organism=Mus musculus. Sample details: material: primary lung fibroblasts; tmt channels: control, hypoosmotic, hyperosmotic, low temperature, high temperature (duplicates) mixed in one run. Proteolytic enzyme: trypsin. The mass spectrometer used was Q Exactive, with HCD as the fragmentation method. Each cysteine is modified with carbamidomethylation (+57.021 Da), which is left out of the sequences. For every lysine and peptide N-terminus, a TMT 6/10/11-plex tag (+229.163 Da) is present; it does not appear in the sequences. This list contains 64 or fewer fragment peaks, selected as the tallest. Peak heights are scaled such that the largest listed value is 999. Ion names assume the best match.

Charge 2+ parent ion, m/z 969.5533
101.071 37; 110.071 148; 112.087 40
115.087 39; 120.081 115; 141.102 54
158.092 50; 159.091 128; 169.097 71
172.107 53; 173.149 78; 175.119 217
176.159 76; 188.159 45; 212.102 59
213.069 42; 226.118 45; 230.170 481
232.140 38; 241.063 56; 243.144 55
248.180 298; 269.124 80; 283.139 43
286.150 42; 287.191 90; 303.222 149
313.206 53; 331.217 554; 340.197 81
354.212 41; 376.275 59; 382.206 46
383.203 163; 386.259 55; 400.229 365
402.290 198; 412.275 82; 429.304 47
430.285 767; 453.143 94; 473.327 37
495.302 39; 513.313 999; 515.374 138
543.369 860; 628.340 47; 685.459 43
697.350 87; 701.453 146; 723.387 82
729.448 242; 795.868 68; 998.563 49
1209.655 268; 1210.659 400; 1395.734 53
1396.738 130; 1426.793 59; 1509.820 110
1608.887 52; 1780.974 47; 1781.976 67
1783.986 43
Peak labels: 175.12 = y1+ | 232.14 = y2+ | 400.23 = y4+ | 513.31 = y5+ | 628.34 = y6+ | 998.56 = y10+ | 1209.66 = y12+ | 1395.73 = y13+ | 331.22 = b1+ | 430.29 = b2+ | 543.37 = b3+ | 729.45 = b4+ | 158.09 = y1-NH3+ | 286.15 = y3-NH3+ | 383.20 = y4-NH3+ | 412.28 = b2-H2O+ | 303.22 = a1+ | 402.29 = a2+ | 515.37 = a3+ | 701.45 = a4+ | 141.10 = PA-CO internal | 169.10 = PA internal | 212.10 = PN internal | 226.12 = PAG internal | 269.12 = PNG internal | 382.21 = PNGL internal | 112.09 = imm. R-NH3 | 159.09 = imm. W | 230.17 = tag ion
Best hit: TVLWPNGLSLDIPAGR
Reliability: 99%
Mods: only the fixed ones; Theoretical neutral mass: 1937.0937 Da; Precursor mass error: -0.9 ppm; Matched intensity: 69%; Backbone bonds with an ion: 10 of 15; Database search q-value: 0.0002; From protein: Prolow-density lipoprotein receptor-related protein 1 (Lrp1, Q91ZX7); Position in protein: 698-713; Protein's organism: Mus musculus